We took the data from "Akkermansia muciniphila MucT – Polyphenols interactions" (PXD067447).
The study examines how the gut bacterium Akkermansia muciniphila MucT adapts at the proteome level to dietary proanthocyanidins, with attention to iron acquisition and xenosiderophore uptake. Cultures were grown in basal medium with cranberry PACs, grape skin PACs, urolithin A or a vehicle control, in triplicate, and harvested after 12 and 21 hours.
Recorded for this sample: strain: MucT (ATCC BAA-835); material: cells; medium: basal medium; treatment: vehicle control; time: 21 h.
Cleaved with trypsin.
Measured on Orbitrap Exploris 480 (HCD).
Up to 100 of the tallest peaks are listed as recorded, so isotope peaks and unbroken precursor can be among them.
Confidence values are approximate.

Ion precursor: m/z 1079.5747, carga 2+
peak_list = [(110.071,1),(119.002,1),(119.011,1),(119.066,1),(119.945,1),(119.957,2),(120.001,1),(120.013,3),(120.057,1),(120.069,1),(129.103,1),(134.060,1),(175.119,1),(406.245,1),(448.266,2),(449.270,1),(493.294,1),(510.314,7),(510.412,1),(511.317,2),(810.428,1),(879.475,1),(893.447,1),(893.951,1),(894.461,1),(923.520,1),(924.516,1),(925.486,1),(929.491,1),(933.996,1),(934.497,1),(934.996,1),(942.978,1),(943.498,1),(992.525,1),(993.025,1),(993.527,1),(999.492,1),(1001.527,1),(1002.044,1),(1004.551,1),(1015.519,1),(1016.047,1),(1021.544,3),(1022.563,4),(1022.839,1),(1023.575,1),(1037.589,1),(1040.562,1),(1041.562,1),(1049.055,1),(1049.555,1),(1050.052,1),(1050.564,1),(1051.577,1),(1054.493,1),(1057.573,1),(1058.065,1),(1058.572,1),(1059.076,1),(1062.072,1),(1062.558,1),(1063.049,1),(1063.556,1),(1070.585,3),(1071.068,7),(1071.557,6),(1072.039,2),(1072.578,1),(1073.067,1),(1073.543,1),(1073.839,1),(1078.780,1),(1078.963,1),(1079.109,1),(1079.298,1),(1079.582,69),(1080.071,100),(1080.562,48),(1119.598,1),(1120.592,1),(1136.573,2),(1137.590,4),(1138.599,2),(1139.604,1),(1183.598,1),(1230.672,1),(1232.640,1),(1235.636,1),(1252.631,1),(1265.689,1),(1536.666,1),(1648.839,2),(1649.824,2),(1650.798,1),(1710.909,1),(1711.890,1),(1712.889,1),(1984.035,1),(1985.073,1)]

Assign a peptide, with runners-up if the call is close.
{"KYRPLTFDDVLGQDHVVR": "firm"}

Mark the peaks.
1071.068 (prec-NH3²⁺) | 510.314 (y4) | 1022.563 (y9) | 1137.590 (y10) | 1070.585 (prec-H2O²⁺) | 1021.544 (b8) | 1648.839 (b14) | 1136.573 (b9) | 448.266 (b3) | 511.317 (y4 iso1) | 1138.599 (y10 iso1) | 175.119 (y1) | 1023.575 (y9 iso1) | 1710.909 (y15) | 992.525 (b17²⁺) | 933.996 (y16²⁺) | 923.520 (y8) | 993.025 (b17²⁺ iso1) | 449.270 (b3 iso1) | 1252.631 (y11) | 934.497 (y16²⁺ iso1) | 1015.519 (y17²⁺) | 1139.604 (y10 iso2) | 110.071 (Imm-H) | 942.978 (b16²⁺) | 893.447 (b15²⁺) | 1119.598 (y10-H2O) | 1235.636 (b10) | 924.516 (y8 iso1) | 810.428 (y7) | 893.951 (b15²⁺ iso1) | 993.527 (b17²⁺ iso2) | 934.996 (y16²⁺ iso2) | 1004.551 (y9-H2O) | 493.294 (y4-NH3) | 1120.592 (y10-H2O iso1) | 1984.035 (b17) | 925.486 (y16-NH3²⁺)

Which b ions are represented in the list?
b3, b8, b9, b10, b14, b15, b16 and b17.

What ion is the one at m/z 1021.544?
m/z 1021.544 corresponds to b8, i.e. the first 8 residues (KYRPLTFD), charge 1+.

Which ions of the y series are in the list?
y1, y4, y7, y8, y9, y10, y11, y15, y16 and y17.

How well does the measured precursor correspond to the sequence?
The m/z calculates to 1079.5738, so the error is +0.8 ppm.